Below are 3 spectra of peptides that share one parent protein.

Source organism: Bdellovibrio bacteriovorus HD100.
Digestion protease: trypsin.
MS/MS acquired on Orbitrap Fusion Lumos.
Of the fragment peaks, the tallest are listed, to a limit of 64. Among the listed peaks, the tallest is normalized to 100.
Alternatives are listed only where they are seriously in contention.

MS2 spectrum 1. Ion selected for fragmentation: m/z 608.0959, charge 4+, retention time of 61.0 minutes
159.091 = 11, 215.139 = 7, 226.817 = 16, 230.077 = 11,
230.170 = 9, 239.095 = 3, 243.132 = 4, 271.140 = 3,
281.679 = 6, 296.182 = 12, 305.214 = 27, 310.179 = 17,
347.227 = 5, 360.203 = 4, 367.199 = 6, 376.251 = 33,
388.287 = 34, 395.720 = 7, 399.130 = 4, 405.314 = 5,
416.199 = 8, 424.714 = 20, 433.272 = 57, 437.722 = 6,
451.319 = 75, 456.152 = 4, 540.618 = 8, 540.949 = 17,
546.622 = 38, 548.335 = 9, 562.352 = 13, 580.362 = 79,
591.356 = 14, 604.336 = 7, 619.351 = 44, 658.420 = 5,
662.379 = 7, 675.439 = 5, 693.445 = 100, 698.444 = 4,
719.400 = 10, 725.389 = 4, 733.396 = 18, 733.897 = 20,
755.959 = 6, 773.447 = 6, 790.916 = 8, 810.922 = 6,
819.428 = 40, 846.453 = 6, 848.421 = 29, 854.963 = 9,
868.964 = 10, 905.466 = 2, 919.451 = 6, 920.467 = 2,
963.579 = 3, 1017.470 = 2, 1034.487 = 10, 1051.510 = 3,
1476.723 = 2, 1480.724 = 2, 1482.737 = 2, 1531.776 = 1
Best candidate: [TMTpro]-AGWNDADK[TMTpro]NGVLEK[TMTpro]
Posterior probability: 99%
Assignments:
mz,ion
693.45,y(3)
580.36,y(2)
451.32,y(1)
433.27,b(2)
619.35,b(3)
819.43,b(10)^2
376.25,b(1)
848.42,b(5)
305.21,tag ion
733.90,b(8)^2
733.40,b(4)
591.36,a(3)
562.35,y(2)-H2O
230.08,internal ND
159.09,imm. W
1034.49,b(7)
868.96,b(11)^2
719.40,internal DK[TMTpro]NG
548.34,internal DK[TMTpro]
790.92,b(9)^2
215.14,internal LE-CO
662.38,internal DK[TMTpro]N
810.92,b(10)-NH3^2
281.68,y(2)-H2O^2
919.45,b(6)
755.96,y(8)^2
347.23,y(3)^2
675.44,y(3)-H2O
243.13,internal LE
725.39,b(8)-NH3^2
698.44,y(7)^2
271.14,internal NGV
963.58,y(6)

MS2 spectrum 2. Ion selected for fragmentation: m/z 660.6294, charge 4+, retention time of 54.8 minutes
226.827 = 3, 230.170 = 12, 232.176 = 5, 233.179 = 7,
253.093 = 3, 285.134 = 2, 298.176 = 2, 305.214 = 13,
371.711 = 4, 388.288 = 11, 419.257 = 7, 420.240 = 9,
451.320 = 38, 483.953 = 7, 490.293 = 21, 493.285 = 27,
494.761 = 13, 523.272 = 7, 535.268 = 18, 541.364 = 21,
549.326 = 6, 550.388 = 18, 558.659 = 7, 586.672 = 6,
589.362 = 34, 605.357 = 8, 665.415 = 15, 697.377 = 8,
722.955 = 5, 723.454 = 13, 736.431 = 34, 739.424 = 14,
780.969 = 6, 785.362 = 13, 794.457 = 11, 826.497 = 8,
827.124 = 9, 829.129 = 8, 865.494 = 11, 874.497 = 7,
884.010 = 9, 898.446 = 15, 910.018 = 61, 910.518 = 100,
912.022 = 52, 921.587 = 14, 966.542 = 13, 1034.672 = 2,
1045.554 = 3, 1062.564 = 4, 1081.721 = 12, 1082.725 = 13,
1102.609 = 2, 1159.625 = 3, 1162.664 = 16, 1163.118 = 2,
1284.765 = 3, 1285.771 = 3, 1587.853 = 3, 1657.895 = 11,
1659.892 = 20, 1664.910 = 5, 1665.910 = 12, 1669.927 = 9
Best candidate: [TMTpro]-NAVFHDGK[TMTpro]PVTAEDVK[TMTpro]
Posterior probability: 99%
Assignments:
mz,ion
451.32,y(1)
736.43,b(4)
589.36,b(3)
493.29,b(8)^3
490.29,b(2)
550.39,y(2)
1162.66,y(8)
665.42,y(3)
739.42,b(8)^2
305.21,tag ion
494.76,b(6)^2
966.54,y(6)
794.46,y(4)
865.49,y(5)
884.01,y(11)^2
697.38,b(14)^3
605.36,internal DGK[TMTpro]
826.50,y(10)^2
558.66,b(10)^3
419.26,b(1)
523.27,b(7)^2
298.18,internal PVT
1102.61,y(15)-NH3^2

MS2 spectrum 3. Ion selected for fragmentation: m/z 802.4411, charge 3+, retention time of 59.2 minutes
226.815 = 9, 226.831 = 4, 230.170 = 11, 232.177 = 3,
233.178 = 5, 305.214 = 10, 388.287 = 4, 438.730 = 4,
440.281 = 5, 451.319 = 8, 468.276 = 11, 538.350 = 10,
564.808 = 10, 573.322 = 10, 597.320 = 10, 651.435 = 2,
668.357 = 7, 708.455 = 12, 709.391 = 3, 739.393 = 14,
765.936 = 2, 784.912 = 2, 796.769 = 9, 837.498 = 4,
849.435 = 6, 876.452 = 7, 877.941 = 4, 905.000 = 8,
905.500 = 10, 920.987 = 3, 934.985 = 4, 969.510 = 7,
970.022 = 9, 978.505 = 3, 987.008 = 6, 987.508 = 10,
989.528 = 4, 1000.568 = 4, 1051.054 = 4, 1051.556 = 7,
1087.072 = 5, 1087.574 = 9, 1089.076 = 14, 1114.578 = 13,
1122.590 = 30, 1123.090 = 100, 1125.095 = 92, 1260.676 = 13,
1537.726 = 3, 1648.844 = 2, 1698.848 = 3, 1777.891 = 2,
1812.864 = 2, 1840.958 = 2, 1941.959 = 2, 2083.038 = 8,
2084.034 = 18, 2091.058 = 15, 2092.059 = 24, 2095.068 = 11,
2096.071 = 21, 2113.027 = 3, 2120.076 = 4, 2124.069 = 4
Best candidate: [TMTpro]-YEAAHLRPYYEGLSK[TMTpro]
Posterior probability: 99%
Assignments:
mz,ion
739.39,b(4)
1260.68,y(8)
708.46,y(4)
468.28,b(1)
564.81,b(7)-NH3^2
573.32,b(7)^2
905.50,y(13)^2 M+1
597.32,b(2)
305.21,tag ion
538.35,y(2)
796.77,parent-NH3^3
451.32,y(1)
905.00,y(13)^2
668.36,b(3)
876.45,b(5)
849.44,b(11)^2
440.28,a(1)
989.53,b(6)
1000.57,y(6)
877.94,b(12)^2
438.73,b(5)^2
837.50,y(5)
784.91,b(10)^2
651.44,y(3)

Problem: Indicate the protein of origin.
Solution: ABC-type Dipeptide transport protein, periplasmic (dppA, Q6MQU9).

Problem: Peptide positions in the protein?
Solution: NAVFHDGKPVTAEDVK (100-115), YEAAHLRPYYEGLSK (126-140), AGWNDADKNGVLEK (359-372).

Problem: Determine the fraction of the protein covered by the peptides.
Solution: 45 of its 540 residues (8%).